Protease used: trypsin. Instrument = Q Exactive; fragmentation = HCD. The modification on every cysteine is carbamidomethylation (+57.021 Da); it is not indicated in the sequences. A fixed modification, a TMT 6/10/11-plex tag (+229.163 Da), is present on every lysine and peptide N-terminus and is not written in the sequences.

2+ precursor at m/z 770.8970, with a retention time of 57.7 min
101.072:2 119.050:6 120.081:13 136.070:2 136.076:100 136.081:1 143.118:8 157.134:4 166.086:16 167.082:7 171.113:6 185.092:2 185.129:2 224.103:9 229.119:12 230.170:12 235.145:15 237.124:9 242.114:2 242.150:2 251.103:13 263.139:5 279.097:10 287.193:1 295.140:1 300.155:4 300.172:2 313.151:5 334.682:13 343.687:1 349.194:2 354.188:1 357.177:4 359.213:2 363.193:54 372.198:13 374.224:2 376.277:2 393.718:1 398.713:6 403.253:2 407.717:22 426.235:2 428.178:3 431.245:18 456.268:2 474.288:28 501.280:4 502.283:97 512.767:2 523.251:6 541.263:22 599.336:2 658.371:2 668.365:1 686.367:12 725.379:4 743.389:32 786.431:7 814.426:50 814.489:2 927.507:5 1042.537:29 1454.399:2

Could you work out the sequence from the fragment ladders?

The precursor ion (m/z 770.8970, charge 2+) has a neutral mass of 1539.779 Da.

For the b series, read from the N-terminus and start from a proton (1.007):
b1 287.193: +286.186 = G with the terminal +229.16
b2 374.224: +87.031 = S
b3 431.245: +57.021 = G
b4 502.283: +71.038 = A
b5 599.336: +97.053 = P
b6 686.367: +87.031 = S
b7 743.389: +57.022 = G
b8 814.426: +71.037 = A
b9 927.507: +113.081 = L/I
b10 1042.537: +115.030 = D
Beyond the last b ion, up to the whole peptide (MH+, less water): 480.24 = a gap, left open

Reading, N- to C-terminus: GSGAPSGALD[480.24] (unresolved stretches are given as masses). Leu and Ile weigh the same, so both are written L.

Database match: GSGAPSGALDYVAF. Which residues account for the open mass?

480.24 Da is YVAF, whose residues add up to 480.237.
Its calculated mass is 1539.777 Da, and the precursor gives 1539.779.

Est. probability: 0.99
Annotation: 166.086: y1+ +F, 237.124: y2+ +A, 287.193: b1+ +G, 374.224: b2+ +S, 431.245: b3+ +G, 502.283: b4+ +A, 599.336: b5+ +P, 686.367: b6+ +S, 743.389: b7+ +G, 814.426: b8+ +A, 927.507: b9+ +L, 1042.537: b10+ +D, 725.379: b7-H2O+, 403.253: a3+, 474.288: a4+, 658.371: a6+, 786.431: a8+, 143.118: int VA-CO, 157.134: int AL-CO, 167.082: int PS-H2O, 171.113: int VA, 185.092: int PS, 185.129: int AL, 224.103: int PSG-H2O, 229.119: int LD, 235.145: int YV-CO, 242.114: int PSG, 242.150: int GAL, 251.103: int DY-CO, 263.139: int YV, 279.097: int DY, 300.155: int ALD, 313.151: int SGAP, 357.177: int GALD, 426.235: int PSGAL, 541.263: int PSGALD, 120.081: Imm-F, 136.076: Imm-Y, 230.170: cleaved tag